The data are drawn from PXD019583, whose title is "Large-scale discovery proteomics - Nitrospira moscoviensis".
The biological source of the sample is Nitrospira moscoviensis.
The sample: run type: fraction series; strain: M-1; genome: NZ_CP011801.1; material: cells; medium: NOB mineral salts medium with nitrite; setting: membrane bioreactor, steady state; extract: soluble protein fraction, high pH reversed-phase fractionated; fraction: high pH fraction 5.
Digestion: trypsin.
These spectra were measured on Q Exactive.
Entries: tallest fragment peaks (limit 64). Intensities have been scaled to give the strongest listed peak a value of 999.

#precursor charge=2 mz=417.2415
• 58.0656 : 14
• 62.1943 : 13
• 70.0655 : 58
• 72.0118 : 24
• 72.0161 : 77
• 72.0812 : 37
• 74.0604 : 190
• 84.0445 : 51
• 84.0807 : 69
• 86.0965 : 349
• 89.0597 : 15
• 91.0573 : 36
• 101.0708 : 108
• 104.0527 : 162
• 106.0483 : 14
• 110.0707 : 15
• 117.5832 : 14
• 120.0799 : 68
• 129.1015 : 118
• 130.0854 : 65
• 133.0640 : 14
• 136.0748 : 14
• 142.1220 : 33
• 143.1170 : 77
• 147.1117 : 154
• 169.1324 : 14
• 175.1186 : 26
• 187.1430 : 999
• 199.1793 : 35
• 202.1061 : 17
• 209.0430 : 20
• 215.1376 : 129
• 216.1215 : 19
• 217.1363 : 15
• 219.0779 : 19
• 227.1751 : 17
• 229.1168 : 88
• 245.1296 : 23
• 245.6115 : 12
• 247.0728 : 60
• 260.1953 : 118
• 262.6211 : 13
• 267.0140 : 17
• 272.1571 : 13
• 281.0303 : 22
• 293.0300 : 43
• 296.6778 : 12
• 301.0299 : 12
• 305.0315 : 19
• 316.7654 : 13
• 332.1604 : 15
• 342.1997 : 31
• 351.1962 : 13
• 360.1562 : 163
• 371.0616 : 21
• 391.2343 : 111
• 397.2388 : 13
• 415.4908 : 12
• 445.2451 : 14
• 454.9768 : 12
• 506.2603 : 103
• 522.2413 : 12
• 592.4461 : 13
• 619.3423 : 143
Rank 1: TLIDMLK (99%)
Modified residues: none
Chemical formula: C37H68N8O11S
Theoretical neutral mass: 832.4728 Da
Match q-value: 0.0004
Protein: Methylaspartate mutase (NITMOv2_3302, A0A0K2GFF6)
Species: Nitrospira moscoviensis
Fragment ions: 74.0604: a1, 84.0807: Imm-K-NH3, 86.0965: Imm-L/I, 104.0527: Imm-M, 129.1015: y1-H2O, 130.0854: y1-NH3, 147.1117: y1, 187.1430: a2, 199.1793: LI-CO internal, 215.1376: b2, 217.1363: ML-CO internal, 219.0779: DM-CO internal, 227.1751: LI internal, 229.1168: ID internal, 245.1296: ML internal, 247.0728: DM internal, 260.1953: y2, 342.1997: LID internal, 360.1562: IDM internal, 391.2343: y3, 506.2603: y4, 619.3423: y5